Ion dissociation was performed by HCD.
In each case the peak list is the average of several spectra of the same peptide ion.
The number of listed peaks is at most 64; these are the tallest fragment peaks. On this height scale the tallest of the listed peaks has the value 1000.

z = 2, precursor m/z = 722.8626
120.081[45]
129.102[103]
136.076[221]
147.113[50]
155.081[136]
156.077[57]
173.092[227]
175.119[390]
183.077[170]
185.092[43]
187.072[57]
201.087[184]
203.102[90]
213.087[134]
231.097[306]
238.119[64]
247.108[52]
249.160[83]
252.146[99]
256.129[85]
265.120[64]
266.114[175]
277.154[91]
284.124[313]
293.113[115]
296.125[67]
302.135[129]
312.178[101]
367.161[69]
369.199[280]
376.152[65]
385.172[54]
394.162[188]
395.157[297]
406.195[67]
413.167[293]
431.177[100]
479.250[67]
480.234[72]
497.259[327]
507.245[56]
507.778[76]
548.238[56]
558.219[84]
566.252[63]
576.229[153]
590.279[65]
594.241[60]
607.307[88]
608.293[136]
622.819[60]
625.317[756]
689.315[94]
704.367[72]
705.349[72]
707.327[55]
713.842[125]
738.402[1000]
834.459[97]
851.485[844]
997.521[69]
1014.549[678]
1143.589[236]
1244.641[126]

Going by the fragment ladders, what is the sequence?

The precursor is at m/z 722.8626, its charge is 2+, and its neutral mass is 1443.711 Da.

In the y series, reading runs from the C-terminus and begins at water plus a proton (19.018):
y1 175.119: +156.101 = R
y2 312.178: +137.059 = H
y3 369.199: +57.021 = G
y4 497.259: +128.060 = Q
y5 625.317: +128.058 = Q
y6 738.402: +113.085 = L/I
y7 851.485: +113.083 = L/I
y8 1014.549: +163.064 = Y
y9 1143.589: +129.040 = E
y10 1244.641: +101.052 = T
Gap between the last y ion and the whole peptide (MH+): 200.08 = possibly A + E, or C + P

Start at 1.007 (a proton) and follow the b series from the N-terminus:
b2 201.087: +200.080 = possibly A + E, or C + P
b3 302.135: +101.048 = T
b4 431.177: +129.042 = E
b5 594.241: +163.064 = Y
b6 707.327: +113.086 = L/I

These steps get as far as (200.080 Da)TEYLLQQGHR, leaving the gaps open. Leu and Ile weigh the same, so both are written L.

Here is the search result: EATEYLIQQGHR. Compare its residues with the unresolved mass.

- EA: calculated 200.080, observed 200.080
Total: 1443.711 Da calculated, 1443.711 Da from the precursor.

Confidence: almost certain
Ions assigned:
Y immonium	136.076
a2	173.092
y1	175.119
b2-H2O	183.077
b2	201.087
int TE-CO	203.102
int TE-H2O	213.087
int TE	231.097
int YL-CO	249.160
int EY-CO	265.120
int YL	277.154
b3-H2O	284.124
int EY	293.113
b3	302.135
y2	312.178
y3	369.199
int TEY-H2O	376.152
int TEY	394.162
int EYL	406.195
b4-H2O	413.167
b4	431.177
y4-H2O	479.250
y4-NH3	480.234
y4	497.259
int TEYL	507.245
y8++	507.778
a5	566.252
b5-H2O	576.229
b5	594.241
y5-NH3	608.293
y10++	622.819
y5	625.317
b6-H2O	689.315
b6	707.327
y6	738.402
y7-NH3	834.459
y7	851.485
y8-NH3	997.521
y8	1014.549
y9	1143.589
y10	1244.641